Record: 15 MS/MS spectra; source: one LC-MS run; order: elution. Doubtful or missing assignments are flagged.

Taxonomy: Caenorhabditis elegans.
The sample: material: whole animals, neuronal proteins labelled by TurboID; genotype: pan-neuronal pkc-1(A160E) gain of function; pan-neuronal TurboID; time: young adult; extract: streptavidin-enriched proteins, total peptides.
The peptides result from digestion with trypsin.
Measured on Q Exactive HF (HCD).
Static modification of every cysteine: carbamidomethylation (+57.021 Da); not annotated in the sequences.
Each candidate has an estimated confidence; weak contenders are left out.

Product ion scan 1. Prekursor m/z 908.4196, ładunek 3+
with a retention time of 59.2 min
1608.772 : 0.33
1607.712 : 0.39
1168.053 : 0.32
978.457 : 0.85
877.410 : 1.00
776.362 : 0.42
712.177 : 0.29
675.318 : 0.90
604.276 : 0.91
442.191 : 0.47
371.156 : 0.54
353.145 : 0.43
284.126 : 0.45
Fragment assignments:
y5 604.276
y6 675.318
y7 776.362
y8 877.410
y9 978.457
y15 1607.712
y23 2+ 1168.053
b3-H2O 284.126
b4-H2O 371.156
b5-H2O 442.191
Proposed sequence: [Acetyl]-ASTSAGQNSAAKPDTTNTTTTASNNNR - high
Chemical formula: C105H175N37O48
Theoretical neutral mass: 2722.2390 Da
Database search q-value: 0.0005

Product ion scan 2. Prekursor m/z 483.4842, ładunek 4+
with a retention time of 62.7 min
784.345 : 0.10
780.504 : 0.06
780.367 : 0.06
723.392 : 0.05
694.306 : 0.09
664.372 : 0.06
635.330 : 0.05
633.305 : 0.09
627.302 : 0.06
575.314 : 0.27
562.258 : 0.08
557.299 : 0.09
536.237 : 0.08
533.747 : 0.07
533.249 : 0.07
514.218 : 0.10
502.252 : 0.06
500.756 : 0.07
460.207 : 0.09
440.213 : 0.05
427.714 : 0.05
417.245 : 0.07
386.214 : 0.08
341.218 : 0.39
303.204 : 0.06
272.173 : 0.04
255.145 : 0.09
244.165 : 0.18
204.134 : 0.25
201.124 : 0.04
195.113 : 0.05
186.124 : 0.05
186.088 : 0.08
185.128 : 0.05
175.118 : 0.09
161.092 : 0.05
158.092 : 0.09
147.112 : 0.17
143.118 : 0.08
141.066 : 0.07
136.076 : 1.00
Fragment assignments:
y1 147.112
y2 204.134
y3 303.204
y4 417.245
y6 575.314
b4 460.207
b6 694.306
b9 2+ 533.249
y2-H2O 186.124
y6-H2O 557.299
b5-NH3 514.218
int. GAG 186.088
imm Y 136.076
b9 2+ M+1 533.747
Proposed sequence: KTDDAYKNEYGAGTNVGK - high
Chemical formula: C82H127N23O31
Theoretical neutral mass: 1929.9068 Da
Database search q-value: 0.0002

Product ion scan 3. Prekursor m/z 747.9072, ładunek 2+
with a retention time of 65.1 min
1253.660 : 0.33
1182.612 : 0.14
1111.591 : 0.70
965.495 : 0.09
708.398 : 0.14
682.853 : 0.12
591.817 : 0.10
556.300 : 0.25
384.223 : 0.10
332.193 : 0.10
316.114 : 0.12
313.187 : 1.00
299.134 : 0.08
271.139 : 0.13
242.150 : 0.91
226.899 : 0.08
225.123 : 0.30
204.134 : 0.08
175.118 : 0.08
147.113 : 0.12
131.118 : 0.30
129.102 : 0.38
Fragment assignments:
y1 147.113
y9 1111.591
y9 2+ 556.300
y10 2+ 591.817
y11 1253.660
b2 242.150
b3 313.187
b4 384.223
y1-H2O 129.102
y12-NH3 2+ 682.853
b2-NH3 225.123
int. QAA 271.139
Proposed sequence: LQAAPECHSLLKK - high
Chemical formula: C65H111N19O19S
Theoretical neutral mass: 1493.8024 Da
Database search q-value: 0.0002

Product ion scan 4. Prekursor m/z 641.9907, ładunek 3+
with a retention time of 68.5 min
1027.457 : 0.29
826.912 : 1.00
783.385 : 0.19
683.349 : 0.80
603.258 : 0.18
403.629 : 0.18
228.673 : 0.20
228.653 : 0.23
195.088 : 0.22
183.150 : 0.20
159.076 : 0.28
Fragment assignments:
y6 783.385
y8 1027.457
y11 2+ 683.349
y14 2+ 826.912
b2 159.076
Proposed sequence: TGISAEPIKEDDTEYKK - high
Chemical formula: C83H134N20O32
Theoretical neutral mass: 1922.9473 Da
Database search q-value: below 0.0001

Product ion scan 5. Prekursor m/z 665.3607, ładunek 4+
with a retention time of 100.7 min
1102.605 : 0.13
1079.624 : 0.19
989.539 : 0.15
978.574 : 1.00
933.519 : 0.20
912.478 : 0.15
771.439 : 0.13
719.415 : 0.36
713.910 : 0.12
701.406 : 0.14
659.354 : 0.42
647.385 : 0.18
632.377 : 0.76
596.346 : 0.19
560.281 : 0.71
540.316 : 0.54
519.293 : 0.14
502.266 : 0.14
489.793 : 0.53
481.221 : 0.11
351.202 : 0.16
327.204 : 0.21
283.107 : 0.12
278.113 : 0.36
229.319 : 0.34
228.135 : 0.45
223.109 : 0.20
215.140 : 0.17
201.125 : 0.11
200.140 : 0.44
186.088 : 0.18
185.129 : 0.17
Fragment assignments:
y8 978.574
y8 2+ 489.793
y9 1079.624
y9 2+ 540.316
y12 2+ 713.910
b4 519.293
b5 632.377
b6 719.415
b8 933.519
y16-NH3 2+ 912.478
b4-NH3 502.266
b6-H2O 701.406
b6-H2O 2+ 351.202
int. AL 185.129
int. GQ 186.088
int. NL-CO 200.140
int. LS 201.125
int. LT 215.140
int. NL 228.135
int. YN 278.113
Proposed sequence: KLYNLSVDGQNYALTPEHLNIKK - high
Chemical formula: C120H192N32O36
Theoretical neutral mass: 2657.4177 Da
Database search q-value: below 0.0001

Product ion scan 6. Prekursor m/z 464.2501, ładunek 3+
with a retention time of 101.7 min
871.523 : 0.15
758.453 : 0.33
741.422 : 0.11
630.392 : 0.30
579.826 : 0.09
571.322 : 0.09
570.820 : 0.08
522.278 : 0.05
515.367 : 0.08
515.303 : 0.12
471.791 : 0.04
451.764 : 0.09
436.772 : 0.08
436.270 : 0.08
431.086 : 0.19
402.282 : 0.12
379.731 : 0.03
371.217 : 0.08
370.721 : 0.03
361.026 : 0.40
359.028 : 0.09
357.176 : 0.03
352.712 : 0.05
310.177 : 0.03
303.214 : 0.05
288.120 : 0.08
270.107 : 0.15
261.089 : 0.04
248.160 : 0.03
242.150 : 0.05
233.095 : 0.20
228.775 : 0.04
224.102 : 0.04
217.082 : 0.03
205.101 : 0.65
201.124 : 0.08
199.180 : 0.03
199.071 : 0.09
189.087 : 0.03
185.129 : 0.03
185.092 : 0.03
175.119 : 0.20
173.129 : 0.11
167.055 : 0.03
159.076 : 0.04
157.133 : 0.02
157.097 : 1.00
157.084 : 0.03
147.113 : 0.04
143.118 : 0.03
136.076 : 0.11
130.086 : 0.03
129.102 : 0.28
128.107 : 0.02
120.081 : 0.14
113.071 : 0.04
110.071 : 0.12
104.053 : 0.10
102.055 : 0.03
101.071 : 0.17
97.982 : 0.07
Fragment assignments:
y1 175.119
y2 303.214
y3 402.282
y4 515.367
y5 630.392
y6 758.453
y6 2+ 379.731
y7 2+ 436.270
y8 2+ 471.791
y9 2+ 515.303
y10 2+ 579.826
b2 233.095
y6-NH3 741.422
y6-H2O 2+ 370.721
y6-NH3 2+ 371.217
y10-H2O 2+ 570.820
a2 205.101
int. AL-CO 157.133
int. SA 159.076
int. AL 185.129
int. ES-CO 189.087
int. ES-H2O 199.071
int. ES 217.082
int. LQ 242.150
int. ME 261.089
int. ESA-H2O 270.107
int. ESA 288.120
int. LQD 357.176
imm Q 101.071
imm E 102.055
imm M 104.053
y7 2+ M+1 436.772
y10-H2O 2+ M+1 571.322
Proposed sequence: TMESALQDIVKR - very high
Chemical formula: C58H103N17O20S
Theoretical neutral mass: 1389.7286 Da
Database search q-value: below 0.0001

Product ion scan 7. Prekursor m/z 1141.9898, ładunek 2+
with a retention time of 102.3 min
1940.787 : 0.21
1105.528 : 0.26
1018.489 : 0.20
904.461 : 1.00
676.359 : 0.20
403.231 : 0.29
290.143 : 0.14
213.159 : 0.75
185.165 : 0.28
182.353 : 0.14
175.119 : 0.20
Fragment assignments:
y1 175.119
y2 290.143
y3 403.231
y6 676.359
y8 904.461
y9 1018.489
y10 1105.528
b2 213.159
a2 185.165
Proposed sequence: IVMADDDDSSESNPMSSVIDR - high
Chemical formula: C90H147N25O40S2
Theoretical neutral mass: 2281.9679 Da
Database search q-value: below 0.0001

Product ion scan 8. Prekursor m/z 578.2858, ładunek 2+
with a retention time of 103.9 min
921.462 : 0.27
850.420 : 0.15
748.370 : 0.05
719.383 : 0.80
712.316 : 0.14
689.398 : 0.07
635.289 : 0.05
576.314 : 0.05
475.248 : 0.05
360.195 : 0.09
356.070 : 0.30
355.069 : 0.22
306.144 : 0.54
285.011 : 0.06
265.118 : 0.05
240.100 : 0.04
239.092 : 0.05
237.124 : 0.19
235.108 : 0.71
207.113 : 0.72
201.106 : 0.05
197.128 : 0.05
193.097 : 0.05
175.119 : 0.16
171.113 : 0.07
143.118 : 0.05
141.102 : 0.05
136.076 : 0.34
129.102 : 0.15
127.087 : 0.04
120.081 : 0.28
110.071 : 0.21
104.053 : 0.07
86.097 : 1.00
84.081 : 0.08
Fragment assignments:
y1 175.119
y6 719.383
y6 2+ 360.195
y7 850.420
y8 921.462
b2 235.108
b3 306.144
a2 207.113
imm M 104.053
imm F 120.081
Proposed sequence: SFAMPFNSVR - high
Chemical formula: C52H78N14O14S
Theoretical neutral mass: 1154.5543 Da
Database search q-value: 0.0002

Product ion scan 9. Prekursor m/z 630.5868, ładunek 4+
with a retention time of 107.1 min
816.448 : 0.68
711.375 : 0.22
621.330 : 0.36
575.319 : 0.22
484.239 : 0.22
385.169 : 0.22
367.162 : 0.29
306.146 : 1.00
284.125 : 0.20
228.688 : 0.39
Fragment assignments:
y13 2+ 711.375
y15 2+ 816.448
b3 306.146
int. PGE 284.125
int. PGET 385.169
int. PGETV 484.239
Proposed sequence: TGFVPGETVPLNIHLINHSSSTAK - low

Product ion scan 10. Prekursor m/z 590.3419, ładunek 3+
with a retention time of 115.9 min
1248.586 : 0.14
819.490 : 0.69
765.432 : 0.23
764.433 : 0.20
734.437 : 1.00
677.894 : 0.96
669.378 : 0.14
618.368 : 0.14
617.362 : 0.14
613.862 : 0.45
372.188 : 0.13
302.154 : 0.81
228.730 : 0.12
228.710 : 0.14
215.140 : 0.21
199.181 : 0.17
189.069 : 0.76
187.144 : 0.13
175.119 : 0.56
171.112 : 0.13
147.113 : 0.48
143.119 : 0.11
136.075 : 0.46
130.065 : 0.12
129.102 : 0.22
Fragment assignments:
y1 175.119
y11 2+ 613.862
y12 2+ 677.894
y13 2+ 734.437
y15 2+ 819.490
b2 189.069
b3 302.154
y12-NH3 2+ 669.378
int. GL-CO 143.119
int. GL 171.112
Proposed sequence: MGLLQTSRPLLVIGDR - high
Chemical formula: C77H137N23O22S
Theoretical neutral mass: 1768.0029 Da
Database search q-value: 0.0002

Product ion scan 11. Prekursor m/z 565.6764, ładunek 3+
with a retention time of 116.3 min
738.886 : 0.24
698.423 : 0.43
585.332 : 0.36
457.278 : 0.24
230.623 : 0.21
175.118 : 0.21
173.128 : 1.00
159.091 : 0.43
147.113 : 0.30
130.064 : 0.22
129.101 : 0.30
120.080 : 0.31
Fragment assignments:
y1 147.113
b5 457.278
b6 585.332
b7 698.423
y1-H2O 129.101
Proposed sequence: KSAVAQLIQVSLNPVK - high
Chemical formula: C76H135N21O22
Theoretical neutral mass: 1694.0091 Da
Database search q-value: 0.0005

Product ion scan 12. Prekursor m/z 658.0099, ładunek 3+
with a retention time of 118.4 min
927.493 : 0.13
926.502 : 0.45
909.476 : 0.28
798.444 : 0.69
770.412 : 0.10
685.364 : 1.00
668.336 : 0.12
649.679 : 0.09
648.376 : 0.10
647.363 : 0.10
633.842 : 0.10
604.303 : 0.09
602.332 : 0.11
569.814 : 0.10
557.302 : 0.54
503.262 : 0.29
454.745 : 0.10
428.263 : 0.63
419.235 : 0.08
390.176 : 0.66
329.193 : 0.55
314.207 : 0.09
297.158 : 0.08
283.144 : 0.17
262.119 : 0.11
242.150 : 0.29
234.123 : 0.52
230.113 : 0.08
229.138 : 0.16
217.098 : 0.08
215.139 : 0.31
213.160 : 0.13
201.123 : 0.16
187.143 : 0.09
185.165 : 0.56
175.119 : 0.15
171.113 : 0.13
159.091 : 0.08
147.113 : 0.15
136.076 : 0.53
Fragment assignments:
y1 175.119
y3 329.193
y4 428.263
y5 557.302
y6 685.364
y7 798.444
y8 926.502
b2 262.119
b3 390.176
b4 503.262
b5 602.332
y6-NH3 668.336
y8-NH3 909.476
y8-H2O 2+ 454.745
a2 234.123
int. IV-CO 185.165
int. SL 201.123
int. IV 213.160
int. QI 242.150
Proposed sequence: NFQIVDESLQLQEVGPR - very high
Chemical formula: C86H138N24O29
Theoretical neutral mass: 1971.0062 Da
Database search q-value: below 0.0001

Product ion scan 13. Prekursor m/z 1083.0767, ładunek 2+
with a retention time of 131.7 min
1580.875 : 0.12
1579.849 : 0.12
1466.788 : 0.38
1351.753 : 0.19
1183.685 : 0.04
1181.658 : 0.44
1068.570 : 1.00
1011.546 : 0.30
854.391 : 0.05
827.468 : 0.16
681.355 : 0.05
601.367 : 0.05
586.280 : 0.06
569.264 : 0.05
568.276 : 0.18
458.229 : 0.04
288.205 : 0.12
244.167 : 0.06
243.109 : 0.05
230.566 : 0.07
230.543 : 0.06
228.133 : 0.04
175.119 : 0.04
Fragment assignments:
y1 175.119
y2 288.205
y5 601.367
y7 827.468
y9 1011.546
y10 1068.570
y11 1181.658
y13 1351.753
y14 1466.788
y15 1579.849
b4 458.229
b5 586.280
b5-H2O 568.276
b5-NH3 569.264
b6-H2O 681.355
b8-NH3 854.391
int. LN 228.133
int. NQ 243.109
Proposed sequence: ETLNQIDGLLGPSPEALELR - very high
Chemical formula: C94H157N25O33
Theoretical neutral mass: 2164.1376 Da
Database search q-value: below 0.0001

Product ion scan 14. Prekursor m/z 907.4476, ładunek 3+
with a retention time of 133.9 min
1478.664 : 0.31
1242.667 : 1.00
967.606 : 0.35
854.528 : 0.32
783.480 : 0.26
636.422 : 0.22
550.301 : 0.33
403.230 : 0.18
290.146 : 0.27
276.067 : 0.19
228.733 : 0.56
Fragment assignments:
y2 290.146
y3 403.230
y4 550.301
y13 1478.664
b6 636.422
b7 783.480
b8 854.528
b9 967.606
b11 1242.667
int. CD 276.067
Proposed sequence: AVRPVLFALCDPDTSDENGLFIDR - high
Chemical formula: C119H186N32O39S
Theoretical neutral mass: 2719.3276 Da
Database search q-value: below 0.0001

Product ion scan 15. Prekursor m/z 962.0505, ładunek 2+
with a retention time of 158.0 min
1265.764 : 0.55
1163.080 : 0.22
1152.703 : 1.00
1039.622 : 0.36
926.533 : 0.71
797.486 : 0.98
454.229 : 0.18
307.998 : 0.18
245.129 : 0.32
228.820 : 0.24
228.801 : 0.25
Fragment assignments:
y7 797.486
y8 926.533
y9 1039.622
y10 1152.703
y11 1265.764
int. PNEL 454.229
Proposed sequence: FGPNELILLEPALLEVR - high
Chemical formula: C90H147N21O25
Theoretical neutral mass: 1922.0877 Da
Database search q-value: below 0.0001